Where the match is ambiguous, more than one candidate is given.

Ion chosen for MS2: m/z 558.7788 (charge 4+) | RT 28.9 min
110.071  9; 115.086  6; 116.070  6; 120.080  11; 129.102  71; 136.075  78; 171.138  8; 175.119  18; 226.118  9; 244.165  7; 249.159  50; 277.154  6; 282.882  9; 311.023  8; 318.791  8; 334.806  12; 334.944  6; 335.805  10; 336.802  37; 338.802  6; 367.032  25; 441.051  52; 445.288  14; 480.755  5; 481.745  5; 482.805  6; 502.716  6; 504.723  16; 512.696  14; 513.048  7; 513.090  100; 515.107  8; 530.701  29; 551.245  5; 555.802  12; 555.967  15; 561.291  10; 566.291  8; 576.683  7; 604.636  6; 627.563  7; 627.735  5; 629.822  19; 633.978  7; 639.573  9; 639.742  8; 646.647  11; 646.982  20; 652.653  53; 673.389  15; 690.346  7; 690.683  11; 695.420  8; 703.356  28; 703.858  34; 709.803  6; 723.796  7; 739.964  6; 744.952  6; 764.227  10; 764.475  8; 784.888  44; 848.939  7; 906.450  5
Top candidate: YIGSDKYFHARGNYDAAKR [firm, 99%]
Modifications: none; Elemental formula: C100H146N30O29; Calculated mass: 2231.0872 Da; Measured neutral mass: 2231.086 Da; Residues the ladder does not order: G3-S4, A10-D15, A16-K18
Annotated peaks:
110.071  9 imm. H; 115.086  6 ?; 116.070  6 ?; 120.080  11 imm. F; 129.102  71 ?; 136.075  78 imm. Y; 171.138  8 ?; 175.119  18 y1; 226.118  9 ?; 244.165  7 ?; 249.159  50 a2; 277.154  6 b2; 282.882  9 ?; 311.023  8 ?; 318.791  8 ?; 334.806  12 ?; 334.944  6 ?; 335.805  10 ?; 336.802  37 ?; 338.802  6 ?; 367.032  25 ?; 441.051  52 ?; 445.288  14 y4; 480.755  5 ?; 481.745  5 ?; 482.805  6 ?; 502.716  6 ?; 504.723  16 ?; 512.696  14 ?; 513.048  7 ?; 513.090  100 ?; 515.107  8 ?; 530.701  29 ?; 551.245  5 ?; 555.802  12 ?; 555.967  15 ?; 561.291  10 y10^2; 566.291  8 y14^3; 576.683  7 ?; 604.636  6 y15^3; 627.563  7 ?; 627.735  5 ?; 629.822  19 y11^2; 633.978  7 ?; 639.573  9 ?; 639.742  8 ?; 646.647  11 ?; 646.982  20 ?; 652.653  53 y17^3; 673.389  15 ?; 690.346  7 y18^3; 690.683  11 y18^3+i; 695.420  8 ?; 703.356  28 y12^2; 703.858  34 y12^2+i; 709.803  6 ?; 723.796  7 ?; 739.964  6 ?; 744.952  6 ?; 764.227  10 ?; 764.475  8 ?; 784.888  44 y13^2; 848.939  7 y14^2; 906.450  5 y15^2

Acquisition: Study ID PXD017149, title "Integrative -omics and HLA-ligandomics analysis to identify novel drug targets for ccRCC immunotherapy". Sample organism: Homo sapiens. Sample details: material: tumor tissue; clinical group: clear cell renal cell carcinoma; extract: HLA class II peptides (Tü39 and L243 immunoprecipitation). Take into account that no protease digestion was applied to these peptides. These are HCD spectra acquired on LTQ Orbitrap.